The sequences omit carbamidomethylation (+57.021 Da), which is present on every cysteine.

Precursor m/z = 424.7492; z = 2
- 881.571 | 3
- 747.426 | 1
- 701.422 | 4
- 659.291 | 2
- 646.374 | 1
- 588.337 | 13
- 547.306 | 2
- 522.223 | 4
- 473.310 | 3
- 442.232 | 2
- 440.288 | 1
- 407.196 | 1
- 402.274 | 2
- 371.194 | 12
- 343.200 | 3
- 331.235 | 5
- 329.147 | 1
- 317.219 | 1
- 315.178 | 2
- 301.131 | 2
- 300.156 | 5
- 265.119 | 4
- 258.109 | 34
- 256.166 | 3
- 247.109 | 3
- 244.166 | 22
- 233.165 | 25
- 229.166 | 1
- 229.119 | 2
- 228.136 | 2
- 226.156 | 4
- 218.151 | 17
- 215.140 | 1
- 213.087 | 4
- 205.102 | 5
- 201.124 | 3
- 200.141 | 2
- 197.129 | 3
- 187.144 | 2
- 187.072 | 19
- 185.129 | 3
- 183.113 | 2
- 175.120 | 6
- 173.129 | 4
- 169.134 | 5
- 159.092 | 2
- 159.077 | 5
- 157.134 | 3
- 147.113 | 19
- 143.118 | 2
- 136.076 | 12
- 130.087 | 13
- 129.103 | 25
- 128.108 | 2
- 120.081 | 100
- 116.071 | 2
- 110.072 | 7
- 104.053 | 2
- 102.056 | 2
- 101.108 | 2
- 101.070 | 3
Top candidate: FIDAAIAK
Match confidence: near certain, 99%
PTMs: none
Elemental formula: C40H65N9O11
Protein: UDP-N-acetylmuramyl-tripeptide synthetase (murE, A0AA87NQ43)
Observed mass: 847.484 Da
Marked peaks: 120.081: imm F, 258.109: internal DAA, 233.165: a_2, 129.103: y_1-H2O, 147.113: y_1, 187.072: internal DA, 218.151: y_2, 588.337: y_6, 130.087: y_1-NH3, 371.194: internal IDAA, 331.235: y_3, 300.156: internal IDA, 159.077: internal DA-CO, 701.422: y_7, 185.129: internal AI, 473.310: y_5, 157.134: internal AI-CO, 201.124: y_2-NH3, 256.166: internal AAI, 200.141: y_2-H2O, 101.108: imm K, 402.274: y_4, 229.119: internal ID

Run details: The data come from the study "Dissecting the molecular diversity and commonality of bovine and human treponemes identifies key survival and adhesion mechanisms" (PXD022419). The sample: material: cell pellet. Proteolytic enzyme: trypsin. Which instrument? Q Exactive.